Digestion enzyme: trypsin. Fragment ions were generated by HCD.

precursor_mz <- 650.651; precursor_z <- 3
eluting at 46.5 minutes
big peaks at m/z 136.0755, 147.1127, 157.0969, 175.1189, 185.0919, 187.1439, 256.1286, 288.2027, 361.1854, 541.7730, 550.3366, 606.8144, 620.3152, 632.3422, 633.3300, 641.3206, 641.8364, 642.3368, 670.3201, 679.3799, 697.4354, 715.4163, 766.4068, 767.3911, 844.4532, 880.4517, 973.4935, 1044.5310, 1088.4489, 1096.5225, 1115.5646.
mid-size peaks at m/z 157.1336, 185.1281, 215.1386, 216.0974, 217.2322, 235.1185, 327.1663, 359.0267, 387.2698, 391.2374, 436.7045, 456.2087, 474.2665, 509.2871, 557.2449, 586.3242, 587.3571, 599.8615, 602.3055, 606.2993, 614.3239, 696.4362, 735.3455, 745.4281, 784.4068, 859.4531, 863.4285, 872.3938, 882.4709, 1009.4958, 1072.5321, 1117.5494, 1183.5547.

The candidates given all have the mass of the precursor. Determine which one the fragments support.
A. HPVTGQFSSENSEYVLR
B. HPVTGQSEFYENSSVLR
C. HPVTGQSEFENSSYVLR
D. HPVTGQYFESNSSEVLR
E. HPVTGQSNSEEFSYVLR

Option A, HPVTGQFSSENSEYVLR.

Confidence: confident
Peak identities: imm Y = 136.08 | y1 = 175.12 | b2 = 235.12 | y2 = 288.20 | y3 = 387.27 | y4 = 550.34 | b6-H2O = 602.31 | b6 = 620.32 | y5 = 679.38 | y6 = 766.41 | b7 = 767.39 | y7-NH3 = 863.43 | y7 = 880.45 | y8 = 1009.50 | y9 = 1096.52 | y10 = 1183.55